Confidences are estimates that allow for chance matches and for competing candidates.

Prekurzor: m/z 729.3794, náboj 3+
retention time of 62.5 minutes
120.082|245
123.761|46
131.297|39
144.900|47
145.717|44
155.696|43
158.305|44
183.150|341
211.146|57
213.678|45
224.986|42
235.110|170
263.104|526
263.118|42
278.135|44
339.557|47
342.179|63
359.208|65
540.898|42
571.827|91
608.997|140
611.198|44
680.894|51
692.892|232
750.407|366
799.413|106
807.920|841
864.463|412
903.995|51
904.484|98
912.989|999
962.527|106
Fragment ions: 120.082 imm. F, 183.150 int PI-CO, 211.146 int PI, 235.110 a2, 263.104 b2, 342.179 y3-NH3, 359.208 y3, 571.827 y9^2+, 608.997 y15^3+, 692.892 y11^2+, 750.407 y12^2+, 799.413 y13-NH3^2+, 807.920 y13^2+, 864.463 y14^2+, 904.484 y15-NH3^2+, 912.989 y15^2+, 962.527 y16^2+
Proposed sequence: FDVPIN(+0.98)DIERWTNLLPSR
How sure: fairly confident
Also possible: nothing close
Modified residues: deamidation on N6; Protein's organism: Trichoplusia ni; Observed mass: 2185.116 Da; Residues whose order the peaks leave open: F1-D2, I8-E9, R10-L15, P16-R18

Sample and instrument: The specimen is from Trichoplusia ni. Sample details: strain: High Five cells; material: purified recombinant human UBR4/KCMF1/CALM1 complex with copurified insect proteins; extract: HisTrap affinity and size-exclusion purification. The proteins underwent trypsin digestion. Instrument and fragmentation method: Orbitrap Exploris 480, HCD.